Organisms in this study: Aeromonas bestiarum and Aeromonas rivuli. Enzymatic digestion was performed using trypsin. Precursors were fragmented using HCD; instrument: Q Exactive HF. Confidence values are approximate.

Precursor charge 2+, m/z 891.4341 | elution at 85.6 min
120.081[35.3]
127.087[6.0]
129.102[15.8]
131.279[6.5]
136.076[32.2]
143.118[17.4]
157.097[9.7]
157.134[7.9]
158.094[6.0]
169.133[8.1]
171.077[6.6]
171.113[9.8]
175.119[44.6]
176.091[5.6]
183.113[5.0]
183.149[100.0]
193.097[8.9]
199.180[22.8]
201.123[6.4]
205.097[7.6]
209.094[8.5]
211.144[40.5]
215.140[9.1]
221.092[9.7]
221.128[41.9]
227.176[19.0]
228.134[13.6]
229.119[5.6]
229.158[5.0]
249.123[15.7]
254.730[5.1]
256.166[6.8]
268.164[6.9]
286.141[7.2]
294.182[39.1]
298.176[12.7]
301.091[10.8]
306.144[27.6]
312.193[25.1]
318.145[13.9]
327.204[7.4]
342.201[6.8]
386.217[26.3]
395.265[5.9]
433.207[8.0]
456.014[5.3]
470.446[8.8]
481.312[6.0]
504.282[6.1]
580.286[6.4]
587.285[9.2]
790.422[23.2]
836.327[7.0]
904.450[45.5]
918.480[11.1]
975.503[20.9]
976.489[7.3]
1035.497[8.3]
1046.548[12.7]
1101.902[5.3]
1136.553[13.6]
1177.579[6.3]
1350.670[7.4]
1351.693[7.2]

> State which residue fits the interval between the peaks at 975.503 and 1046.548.
With a residue mass of 71.037, alanine (A) matches the gap of 71.045.

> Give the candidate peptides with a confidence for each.
1) TFGLDAMAGGAPLSGFNR (near certain)

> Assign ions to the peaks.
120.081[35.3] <Imm-F>
127.087[6.0] <?>
129.102[15.8] <?>
131.279[6.5] <?>
136.076[32.2] <?>
143.118[17.4] <?>
157.097[9.7] <?>
157.134[7.9] <?>
158.094[6.0] <y1-NH3>
169.133[8.1] <?>
171.077[6.6] <?>
171.113[9.8] <?>
175.119[44.6] <y1>
176.091[5.6] <?>
183.113[5.0] <?>
183.149[100.0] <?>
193.097[8.9] <?>
199.180[22.8] <?>
201.123[6.4] <?>
205.097[7.6] <?>
209.094[8.5] <?>
211.144[40.5] <?>
215.140[9.1] <?>
221.092[9.7] <?>
221.128[41.9] <a2>
227.176[19.0] <?>
228.134[13.6] <?>
229.119[5.6] <?>
229.158[5.0] <?>
249.123[15.7] <b2>
254.730[5.1] <?>
256.166[6.8] <?>
268.164[6.9] <?>
286.141[7.2] <int(GLD)>
294.182[39.1] <?>
298.176[12.7] <int(PLS)>
301.091[10.8] <?>
306.144[27.6] <b3>
312.193[25.1] <?>
318.145[13.9] <?>
327.204[7.4] <?>
342.201[6.8] <?>
386.217[26.3] <?>
395.265[5.9] <?>
433.207[8.0] <int(FGLD)>
456.014[5.3] <?>
470.446[8.8] <?>
481.312[6.0] <?>
504.282[6.1] <?>
580.286[6.4] <y5>
587.285[9.2] <b6-H2O>
790.422[23.2] <y7>
836.327[7.0] <?>
904.450[45.5] <?>
918.480[11.1] <y9>
975.503[20.9] <y10>
976.489[7.3] <?>
1035.497[8.3] <?>
1046.548[12.7] <y11>
1101.902[5.3] <?>
1136.553[13.6] <?>
1177.579[6.3] <y12>
1350.670[7.4] <?>
1351.693[7.2] <?>
Probably mixed in: GYPITLTMPATMSLER/2 at m/z 890.95, with b2 221.092, b3 318.145, y4 504.282, y9 1035.497, y10 1136.553, y12 1350.670